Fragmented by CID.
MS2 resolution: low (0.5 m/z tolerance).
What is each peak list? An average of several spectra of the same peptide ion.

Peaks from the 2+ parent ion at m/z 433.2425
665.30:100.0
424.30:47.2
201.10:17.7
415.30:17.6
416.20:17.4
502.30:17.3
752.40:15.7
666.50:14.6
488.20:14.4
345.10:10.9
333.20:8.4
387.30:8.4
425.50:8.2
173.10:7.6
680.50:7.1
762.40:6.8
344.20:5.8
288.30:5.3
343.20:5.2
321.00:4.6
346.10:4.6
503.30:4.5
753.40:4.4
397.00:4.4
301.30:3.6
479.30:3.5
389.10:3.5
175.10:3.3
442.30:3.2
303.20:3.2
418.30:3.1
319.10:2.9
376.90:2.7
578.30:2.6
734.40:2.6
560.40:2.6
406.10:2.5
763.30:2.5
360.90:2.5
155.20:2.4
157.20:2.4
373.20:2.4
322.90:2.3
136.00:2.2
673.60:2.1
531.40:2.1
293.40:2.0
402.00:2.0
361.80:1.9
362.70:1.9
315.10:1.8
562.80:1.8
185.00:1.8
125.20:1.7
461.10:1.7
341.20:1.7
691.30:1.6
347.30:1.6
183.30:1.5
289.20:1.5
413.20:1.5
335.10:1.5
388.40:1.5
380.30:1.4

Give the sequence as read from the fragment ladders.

At charge 2+, a precursor m/z of 433.2425 gives a neutral mass of 864.470 Da.

Reading from the C-terminal end, the y series starts at water plus a proton (19.018):
y1 175.10: +156.08 = R
y2 288.30: +113.20 = L/I
y3 387.30: +99.00 = V
y4 502.30: +115.00 = D
y5 665.30: +163.00 = Y
y6 752.40: +87.10 = S
From the final y ion to the whole peptide (MH+): 113.08 = L/I

b series, reading in from the N-terminus, initial value a proton (1.007):
b2 201.10: +200.09 = perhaps A + E, or C + P, or L/I + S, or T + V (order unknown)
b4 479.30: +278.20 = perhaps D + Y, or F + M, or M + M(+15.99) (order unknown)
b5 578.30: +99.00 = V
Taking water and the last b ion from MH+ leaves 269.17 = perhaps L/I + R (order unknown)

We match the spectrum to LSYDVIR, calculated mass 864.471 Da. The steps do not tell L from I, so the letters chosen there are not shown by the ladders.

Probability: 0.99
Interpreted peaks:
| m/z | ion |
|---|---|
| 136.00 | Imm-Y |
| 157.20 | y1-18 |
| 173.10 | a2 |
| 175.10 | y1 |
| 201.10 | b2 |
| 288.30 | y2 |
| 333.20 | y5^2 |
| 387.30 | y3 |
| 388.40 | y3 iso1 |
| 424.30 | prec-18^2 |
| 479.30 | b4 |
| 502.30 | y4 |
| 503.30 | y4 iso1 |
| 578.30 | b5 |
| 665.30 | y5 |
| 734.40 | y6-18 |
| 752.40 | y6 |
| 753.40 | y6 iso1 |